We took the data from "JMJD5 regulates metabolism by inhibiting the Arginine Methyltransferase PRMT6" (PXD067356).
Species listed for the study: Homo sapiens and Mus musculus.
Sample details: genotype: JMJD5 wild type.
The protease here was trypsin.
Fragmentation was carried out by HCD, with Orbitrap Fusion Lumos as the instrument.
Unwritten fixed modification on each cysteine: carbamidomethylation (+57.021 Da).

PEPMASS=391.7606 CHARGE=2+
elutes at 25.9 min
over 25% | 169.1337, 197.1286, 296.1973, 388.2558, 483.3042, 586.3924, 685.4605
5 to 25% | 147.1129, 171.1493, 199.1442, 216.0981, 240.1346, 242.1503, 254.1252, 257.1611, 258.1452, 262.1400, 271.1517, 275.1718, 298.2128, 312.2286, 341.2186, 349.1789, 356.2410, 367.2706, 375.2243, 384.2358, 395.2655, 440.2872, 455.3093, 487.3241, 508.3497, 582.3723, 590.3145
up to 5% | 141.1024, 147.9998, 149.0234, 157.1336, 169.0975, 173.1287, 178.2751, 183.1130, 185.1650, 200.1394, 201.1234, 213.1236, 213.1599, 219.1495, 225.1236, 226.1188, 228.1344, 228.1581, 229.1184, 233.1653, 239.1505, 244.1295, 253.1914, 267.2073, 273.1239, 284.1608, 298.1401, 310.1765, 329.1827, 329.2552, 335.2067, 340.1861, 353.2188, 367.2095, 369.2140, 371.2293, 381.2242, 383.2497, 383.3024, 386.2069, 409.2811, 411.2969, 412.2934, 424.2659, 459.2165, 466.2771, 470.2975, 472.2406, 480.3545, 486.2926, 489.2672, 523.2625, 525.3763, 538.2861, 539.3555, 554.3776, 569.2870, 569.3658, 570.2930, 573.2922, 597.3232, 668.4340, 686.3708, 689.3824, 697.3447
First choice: PVVVLQK 99%
Modified residues: none | Molecular formula: C37H67N9O9 | Theoretical neutral mass: 781.5062 Da | Mass error: +0.6 ppm | Intensity explained: 70% | Cleavages seen: 6 of 6 | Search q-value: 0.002 | Order taken from the database: none
Peak annotations: 169.1337 -> a2 | 586.3924 -> y5 | 197.1286 -> b2 | 685.4605 -> y6 | 388.2558 -> y3 | 296.1973 -> b3 | 487.3241 -> y4 | 395.2655 -> b4 | 275.1718 -> y2 | 258.1452 -> y2-17 | 147.1129 -> y1 | 199.1442 -> int VV | 242.1503 -> int LQ | 257.1611 -> y2-18 | 298.2128 -> int VVV | 171.1493 -> int VV-28 | 312.2286 -> int VVL | 508.3497 -> b5 | 341.2186 -> int VLQ | 440.2872 -> int VVLQ | 367.2706 -> a4 | 569.3658 -> y5-17 | 411.2969 -> int VVVL | 213.1599 -> int VL | 668.4340 -> y6-17 | 480.3545 -> a5 | 371.2293 -> y3-17 | 383.2497 -> parent-17(2+) | 470.2975 -> y4-17 | 185.1650 -> int VL-28